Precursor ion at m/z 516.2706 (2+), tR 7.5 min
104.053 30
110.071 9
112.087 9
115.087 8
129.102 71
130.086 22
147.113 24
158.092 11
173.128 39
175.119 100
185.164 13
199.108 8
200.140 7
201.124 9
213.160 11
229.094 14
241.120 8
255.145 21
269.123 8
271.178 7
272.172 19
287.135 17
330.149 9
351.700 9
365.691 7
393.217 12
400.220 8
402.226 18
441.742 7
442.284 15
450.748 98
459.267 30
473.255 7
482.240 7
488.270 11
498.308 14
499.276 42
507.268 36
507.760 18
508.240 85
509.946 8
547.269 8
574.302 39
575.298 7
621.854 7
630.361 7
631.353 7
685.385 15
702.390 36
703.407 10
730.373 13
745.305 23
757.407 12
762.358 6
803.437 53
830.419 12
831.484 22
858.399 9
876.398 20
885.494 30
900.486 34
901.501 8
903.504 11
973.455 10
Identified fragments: 175.119 -> y1 +R | 459.267 -> y4 +GQV | 574.302 -> y5 +D | 702.390 -> y6 +K | 351.700 -> y6²⁺ | 803.437 -> y7 +T | 402.226 -> y7²⁺ | 900.486 -> y8 +P | 450.748 -> y8²⁺ | 330.149 -> b3 +MPT | 287.135 -> b5²⁺ +KD | 158.092 -> y1-NH3 | 393.217 -> y7-H2O²⁺ | 441.742 -> y8-H2O²⁺ | 507.268 -> parent-H2O²⁺ | 507.760 -> parent-NH3²⁺ | 199.108 -> int(PT) | 104.053 -> immonium M | 112.087 -> immonium R-NH3
Best hit: MPTKDGQVR
Probability correct: 99%
Alternative assignments: none
PTMs: none
Molecular formula: C42H74N14O14S
Theoretical neutral mass: 1030.5230 Da
Error: +3.6 ppm
Matched intensity: 44%
Backbone bonds with an ion: 6 of 8
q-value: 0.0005
Organism: Akkermansia muciniphila
Precursor neutral mass: 1030.527 Da
Order not fixed by the main ion series: G6-V8

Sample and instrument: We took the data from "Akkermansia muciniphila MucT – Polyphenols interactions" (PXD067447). Species of origin: Akkermansia muciniphila ATCC BAA-835. Recorded for this sample: strain: MucT (ATCC BAA-835); material: cells; medium: basal medium; treatment: vehicle control; time: 12 h. Proteolysis was carried out with trypsin. The fragmentation method was HCD, and the measurements were made on Orbitrap Exploris 480.